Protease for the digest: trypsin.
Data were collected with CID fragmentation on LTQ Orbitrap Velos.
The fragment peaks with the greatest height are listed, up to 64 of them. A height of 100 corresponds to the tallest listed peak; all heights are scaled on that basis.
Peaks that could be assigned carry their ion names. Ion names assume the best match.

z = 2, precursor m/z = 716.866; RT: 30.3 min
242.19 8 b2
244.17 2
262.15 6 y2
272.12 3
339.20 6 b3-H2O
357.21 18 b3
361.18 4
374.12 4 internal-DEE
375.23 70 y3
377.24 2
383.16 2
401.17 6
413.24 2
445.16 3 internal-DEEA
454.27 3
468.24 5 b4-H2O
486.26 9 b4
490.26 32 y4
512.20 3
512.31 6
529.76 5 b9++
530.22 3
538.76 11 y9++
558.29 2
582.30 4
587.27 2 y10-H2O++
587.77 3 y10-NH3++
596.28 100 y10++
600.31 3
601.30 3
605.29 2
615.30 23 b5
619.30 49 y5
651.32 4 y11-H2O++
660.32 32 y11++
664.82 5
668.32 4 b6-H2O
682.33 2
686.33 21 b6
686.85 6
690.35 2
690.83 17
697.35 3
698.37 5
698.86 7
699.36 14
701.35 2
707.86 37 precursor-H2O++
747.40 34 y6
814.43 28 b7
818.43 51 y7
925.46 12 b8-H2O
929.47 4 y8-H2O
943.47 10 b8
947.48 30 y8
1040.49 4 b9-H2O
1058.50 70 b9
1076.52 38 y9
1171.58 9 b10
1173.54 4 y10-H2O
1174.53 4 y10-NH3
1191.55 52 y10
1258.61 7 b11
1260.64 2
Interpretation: LKDEEAKEDISR
Estimated confidence: very strong
Mods: none
Calculated monoisotopic mass: 1431.7205 Da
Explained intensity: 88%
Cleavages seen: 11 of 11
Order not shown by the fragments: none